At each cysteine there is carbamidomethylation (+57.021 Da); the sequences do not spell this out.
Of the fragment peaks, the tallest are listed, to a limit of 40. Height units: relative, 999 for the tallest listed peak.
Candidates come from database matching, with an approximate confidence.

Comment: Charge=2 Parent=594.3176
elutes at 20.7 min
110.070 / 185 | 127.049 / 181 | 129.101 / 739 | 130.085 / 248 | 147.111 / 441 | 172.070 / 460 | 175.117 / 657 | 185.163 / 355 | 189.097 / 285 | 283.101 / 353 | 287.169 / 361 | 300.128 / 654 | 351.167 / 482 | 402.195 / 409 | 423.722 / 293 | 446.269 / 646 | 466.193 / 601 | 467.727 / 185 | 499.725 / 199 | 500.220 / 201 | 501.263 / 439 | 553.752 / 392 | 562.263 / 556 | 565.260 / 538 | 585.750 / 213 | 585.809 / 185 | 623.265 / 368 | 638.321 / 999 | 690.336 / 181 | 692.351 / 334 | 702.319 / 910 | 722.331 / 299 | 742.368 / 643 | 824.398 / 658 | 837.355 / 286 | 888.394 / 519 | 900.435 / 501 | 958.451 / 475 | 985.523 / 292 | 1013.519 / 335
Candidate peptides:
- IVEREDSAIR: 0.99
Error: -8.4 ppm
Explained intensity: 27%
Bonds covered: 5 of 9
Protein's organism: Flavobacterium johnsoniae
Neutral mass: 1186.621 Da
What each peak is: 175.117 is y1, 185.163 is a2, 423.722 is y7++, 446.269 is y4, 585.809 is parent-NH3++, 690.336 is y6, 742.368 is b6, 900.435 is b8, 958.451 is y8-NH3, 985.523 is a9, 1013.519 is b9
Apparently also in the isolation window: GNQWHVDGM(ox)K, 2+, precursor 594.26. Ions: 147.111 is y1, 172.070 is b2, 300.128 is b3, 351.167 is y3, 466.193 is y4, 565.260 is y5, 623.265 is b5, 702.319 is y6, 722.331 is b6, 837.355 is b7, 888.394 is y7

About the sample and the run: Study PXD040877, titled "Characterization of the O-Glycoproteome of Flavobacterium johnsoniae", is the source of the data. The analysed material came from Flavobacterium johnsoniae UW101. Sample details: strain: UW101; material: soluble fraction; extract: SDS-PAGE gel bands, trypsin digest. The protease used was trypsin. Acquisition was done on Orbitrap Fusion Lumos.